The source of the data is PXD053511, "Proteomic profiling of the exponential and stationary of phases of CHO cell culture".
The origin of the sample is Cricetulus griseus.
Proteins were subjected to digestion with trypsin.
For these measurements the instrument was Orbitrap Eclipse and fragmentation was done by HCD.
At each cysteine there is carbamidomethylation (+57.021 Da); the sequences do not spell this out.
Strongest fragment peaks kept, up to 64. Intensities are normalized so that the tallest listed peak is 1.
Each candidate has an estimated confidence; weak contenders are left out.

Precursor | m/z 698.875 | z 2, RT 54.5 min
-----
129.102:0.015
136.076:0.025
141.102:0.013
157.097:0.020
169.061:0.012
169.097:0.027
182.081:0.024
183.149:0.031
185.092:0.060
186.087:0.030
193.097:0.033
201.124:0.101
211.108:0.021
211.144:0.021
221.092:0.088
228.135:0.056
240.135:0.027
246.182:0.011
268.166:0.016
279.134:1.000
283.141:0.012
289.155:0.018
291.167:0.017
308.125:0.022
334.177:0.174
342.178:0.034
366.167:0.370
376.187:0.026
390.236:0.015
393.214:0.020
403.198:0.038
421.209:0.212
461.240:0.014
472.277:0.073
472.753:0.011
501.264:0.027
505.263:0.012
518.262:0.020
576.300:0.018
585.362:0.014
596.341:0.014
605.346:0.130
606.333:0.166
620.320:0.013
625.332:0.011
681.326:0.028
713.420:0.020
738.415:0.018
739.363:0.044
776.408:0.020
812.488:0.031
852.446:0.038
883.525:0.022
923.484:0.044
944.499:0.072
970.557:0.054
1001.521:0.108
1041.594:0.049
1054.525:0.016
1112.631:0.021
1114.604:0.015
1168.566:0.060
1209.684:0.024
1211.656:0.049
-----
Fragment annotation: 620.320 (y5), 776.408 (y7 +GV), 944.499 (y9 +PA), 472.753 (y9(2+)), 1001.521 (y10 +G), 501.264 (y10(2+)), 1114.604 (y11 +L), 1211.656 (y12 +P), 606.333 (y12(2+)), 186.087 (b2 +GQ), 283.141 (b3 +P), 169.061 (b2-NH3)
Interpretation: GQPLGPAGVQVSMR 0.90
Share of listed intensity explained: 14%
Bond coverage: 6 of 13
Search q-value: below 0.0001
Precursor neutral mass: 1395.735 Da
Stretches of unproven order: G1-Q2, P6-A7, G8-V9, Q10-R14
Likely co-fragmented peptide: VQNMALYADVSGK, 2+, precursor 698.35. Ions: 228.135 (b2), 291.167 (y3), 342.178 (b3), 390.236 (y4), 505.263 (y5), 576.300 (y6), 739.363 (y7), 852.446 (y8), 923.484 (y9), 1054.525 (y10), 1168.566 (y11)